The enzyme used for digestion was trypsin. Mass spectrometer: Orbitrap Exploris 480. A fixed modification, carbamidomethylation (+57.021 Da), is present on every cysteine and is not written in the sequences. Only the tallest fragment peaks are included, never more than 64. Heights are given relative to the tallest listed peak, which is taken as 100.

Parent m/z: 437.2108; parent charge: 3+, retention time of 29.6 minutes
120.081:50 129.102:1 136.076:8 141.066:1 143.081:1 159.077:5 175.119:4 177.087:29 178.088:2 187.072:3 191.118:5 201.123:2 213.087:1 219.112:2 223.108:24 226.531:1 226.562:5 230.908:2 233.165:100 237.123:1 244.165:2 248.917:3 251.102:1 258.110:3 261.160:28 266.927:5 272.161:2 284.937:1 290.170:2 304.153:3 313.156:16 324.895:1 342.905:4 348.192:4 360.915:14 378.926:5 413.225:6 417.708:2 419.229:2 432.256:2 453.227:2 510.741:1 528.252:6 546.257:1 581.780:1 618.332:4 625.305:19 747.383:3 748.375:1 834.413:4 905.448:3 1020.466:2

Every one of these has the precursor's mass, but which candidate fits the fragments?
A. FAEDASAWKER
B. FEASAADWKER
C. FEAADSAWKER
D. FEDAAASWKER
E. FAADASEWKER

Answer: E
Matching b and y ions: 6 for A, 4 for B, 4 for C, 4 for D and 13 for E.

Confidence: high
Annotated peaks: 120.08: Imm-F, 175.12: y1+, 191.12: a2+, 219.11: b2+, 258.11: int AAD, 417.71: y6++, 432.26: y3+, 453.23: y7++, 510.74: y8++, 546.26: y9++, 581.78: y10++, 618.33: y4+, 747.38: y5+, 834.41: y6+, 905.45: y7+, 1020.47: y8+